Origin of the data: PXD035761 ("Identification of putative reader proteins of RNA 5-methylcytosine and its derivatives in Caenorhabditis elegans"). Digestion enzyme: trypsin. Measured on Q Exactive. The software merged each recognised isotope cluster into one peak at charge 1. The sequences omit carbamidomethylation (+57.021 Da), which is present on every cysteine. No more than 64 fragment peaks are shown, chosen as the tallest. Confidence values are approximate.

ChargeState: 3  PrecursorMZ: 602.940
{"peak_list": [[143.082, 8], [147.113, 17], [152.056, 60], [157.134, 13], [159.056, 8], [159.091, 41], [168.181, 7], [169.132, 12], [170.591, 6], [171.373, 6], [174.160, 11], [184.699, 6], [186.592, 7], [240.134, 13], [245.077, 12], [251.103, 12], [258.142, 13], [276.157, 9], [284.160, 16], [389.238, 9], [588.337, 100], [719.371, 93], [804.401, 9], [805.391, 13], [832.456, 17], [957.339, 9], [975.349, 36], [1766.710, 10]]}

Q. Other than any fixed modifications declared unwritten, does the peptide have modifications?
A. None.

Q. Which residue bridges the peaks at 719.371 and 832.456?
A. Taking the difference yields 113.085, in agreement with leucine or isoleucine (L/I), residue mass 113.084.

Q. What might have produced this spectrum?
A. EKEDNEDDLMAQLEK [firm, 99%]

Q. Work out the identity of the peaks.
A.
147.113	y(1)
240.134	b(2)-H2O
245.077	ED internal
258.142	b(2)
276.157	y(2)
389.238	y(3)
588.337	y(5)
719.371	y(6)
832.456	y(7)
957.339	b(8)-H2O
975.349	b(8)